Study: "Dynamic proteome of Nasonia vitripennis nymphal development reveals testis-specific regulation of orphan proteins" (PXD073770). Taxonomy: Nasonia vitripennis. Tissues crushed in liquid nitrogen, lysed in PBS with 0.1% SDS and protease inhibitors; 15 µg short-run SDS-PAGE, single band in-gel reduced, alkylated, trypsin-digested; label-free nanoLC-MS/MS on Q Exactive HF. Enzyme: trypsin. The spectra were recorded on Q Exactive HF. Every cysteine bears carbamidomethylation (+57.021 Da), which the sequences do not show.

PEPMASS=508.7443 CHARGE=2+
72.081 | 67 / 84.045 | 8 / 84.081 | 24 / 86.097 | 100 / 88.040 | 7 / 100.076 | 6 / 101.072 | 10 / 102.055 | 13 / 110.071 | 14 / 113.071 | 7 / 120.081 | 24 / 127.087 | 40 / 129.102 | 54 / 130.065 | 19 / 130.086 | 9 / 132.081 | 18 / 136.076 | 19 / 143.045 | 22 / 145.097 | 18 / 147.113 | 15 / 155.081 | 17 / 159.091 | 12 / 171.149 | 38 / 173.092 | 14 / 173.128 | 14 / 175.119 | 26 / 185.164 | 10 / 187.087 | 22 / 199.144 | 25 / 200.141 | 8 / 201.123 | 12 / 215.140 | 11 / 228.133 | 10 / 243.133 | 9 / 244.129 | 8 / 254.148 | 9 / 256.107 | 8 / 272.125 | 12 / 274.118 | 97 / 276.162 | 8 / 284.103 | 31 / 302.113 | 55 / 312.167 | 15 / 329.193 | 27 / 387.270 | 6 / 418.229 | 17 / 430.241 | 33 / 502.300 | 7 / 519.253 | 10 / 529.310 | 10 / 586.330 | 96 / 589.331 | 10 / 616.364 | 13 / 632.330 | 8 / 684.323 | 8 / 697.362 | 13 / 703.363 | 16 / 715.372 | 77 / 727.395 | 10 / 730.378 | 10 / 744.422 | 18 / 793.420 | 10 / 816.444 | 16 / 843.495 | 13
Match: DWEGVTPGR [very high, 99%]
Modified residues: none | Precursor mass error: +1.7 ppm | Protein: Medium-chain specific acyl-CoA dehydrogenase, mitochondrial (100114108, A0A7M7QWU1) | Residues: 217-225 | Taxon: Nasonia vitripennis
Assignments:
72.081 | 67 imm(V) / 84.045 | 8 imm(E-H2O) / 84.081 | 24 unknown / 86.097 | 100 unknown / 88.040 | 7 a1 / 100.076 | 6 unknown / 101.072 | 10 unknown / 102.055 | 13 imm(E) / 110.071 | 14 unknown / 113.071 | 7 unknown / 120.081 | 24 unknown / 127.087 | 40 int PG-CO / 129.102 | 54 unknown / 130.065 | 19 unknown / 130.086 | 9 unknown / 132.081 | 18 unknown / 136.076 | 19 unknown / 143.045 | 22 unknown / 145.097 | 18 unknown / 147.113 | 15 unknown / 155.081 | 17 int PG / 159.091 | 12 imm(W) / 171.149 | 38 unknown / 173.092 | 14 unknown / 173.128 | 14 int VT-CO / 175.119 | 26 y1 / 185.164 | 10 unknown / 187.087 | 22 unknown / 199.144 | 25 unknown / 200.141 | 8 unknown / 201.123 | 12 int VT / 215.140 | 11 unknown / 228.133 | 10 unknown / 243.133 | 9 unknown / 244.129 | 8 unknown / 254.148 | 9 unknown / 256.107 | 8 unknown / 272.125 | 12 unknown / 274.118 | 97 a2 / 276.162 | 8 unknown / 284.103 | 31 b2-H2O / 302.113 | 55 b2 / 312.167 | 15 y3-NH3 / 329.193 | 27 y3 / 387.270 | 6 unknown / 418.229 | 17 unknown / 430.241 | 33 y4 / 502.300 | 7 unknown / 519.253 | 10 unknown / 529.310 | 10 y5 / 586.330 | 96 y6 / 589.331 | 10 unknown / 616.364 | 13 unknown / 632.330 | 8 unknown / 684.323 | 8 unknown / 697.362 | 13 y7-H2O / 703.363 | 16 unknown / 715.372 | 77 y7 / 727.395 | 10 unknown / 730.378 | 10 unknown / 744.422 | 18 unknown / 793.420 | 10 unknown / 816.444 | 16 unknown / 843.495 | 13 unknown